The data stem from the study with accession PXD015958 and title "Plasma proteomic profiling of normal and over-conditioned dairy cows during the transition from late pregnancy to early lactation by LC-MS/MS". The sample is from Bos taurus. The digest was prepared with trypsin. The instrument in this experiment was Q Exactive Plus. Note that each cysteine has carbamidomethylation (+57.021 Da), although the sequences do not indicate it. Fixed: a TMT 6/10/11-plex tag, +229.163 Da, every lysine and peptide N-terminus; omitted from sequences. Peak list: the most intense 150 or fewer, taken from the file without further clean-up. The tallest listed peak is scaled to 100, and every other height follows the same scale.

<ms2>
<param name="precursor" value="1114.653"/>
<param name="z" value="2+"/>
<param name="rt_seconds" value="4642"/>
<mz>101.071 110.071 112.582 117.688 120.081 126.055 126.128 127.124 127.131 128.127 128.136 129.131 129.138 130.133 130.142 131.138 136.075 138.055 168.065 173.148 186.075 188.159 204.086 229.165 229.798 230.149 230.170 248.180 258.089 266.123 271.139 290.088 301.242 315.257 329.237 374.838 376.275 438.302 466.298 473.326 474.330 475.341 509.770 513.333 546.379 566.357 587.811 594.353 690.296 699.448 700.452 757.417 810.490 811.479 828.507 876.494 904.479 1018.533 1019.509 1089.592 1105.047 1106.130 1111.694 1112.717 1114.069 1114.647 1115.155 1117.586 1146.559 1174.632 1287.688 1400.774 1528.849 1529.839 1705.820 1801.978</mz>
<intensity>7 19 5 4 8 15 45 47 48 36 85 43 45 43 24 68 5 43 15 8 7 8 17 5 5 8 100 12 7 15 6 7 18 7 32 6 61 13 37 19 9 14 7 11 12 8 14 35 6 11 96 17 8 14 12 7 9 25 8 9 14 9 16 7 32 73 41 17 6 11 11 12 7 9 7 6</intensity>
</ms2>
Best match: VHQYFNVGLIQPGAVK, near certain
Chemical formula: C99[13C]8H168N24[15N]2O25
Theoretical neutral mass: 2227.2883 Da
Source protein: Complement C3 (C3, Q2UVX4)
Taxon: Bos taurus
Precursor neutral mass: 2227.291 Da
Stretches of unproven order: P12-G13
Fragment assignments:
376.28 y1
475.34 y2
546.38 y3
700.45 y5
828.51 y6
1111.69 y9
329.24 b1
466.30 b2
594.35 b3
757.42 b4
904.48 b5
1018.53 b6
1117.59 b7
1174.63 b8
587.81 b8²⁺
1287.69 b9
1400.77 b10
1528.85 b11
811.48 y6-NH3
301.24 a1
438.30 a2
566.36 a3
876.49 a5
1089.59 a7
1106.13 prec-NH3²⁺
1114.65 prec²⁺
266.12 internal HQ
271.14 internal NVG
101.07 Imm-Q
110.07 Imm-H
120.08 Imm-F
136.08 Imm-Y
230.17 intact tag
126.13 reporter
127.12 reporter
127.13 reporter
128.13 reporter
128.14 reporter
129.13 reporter
129.14 reporter
130.13 reporter
130.14 reporter
131.14 reporter
1115.16 prec²⁺ isotope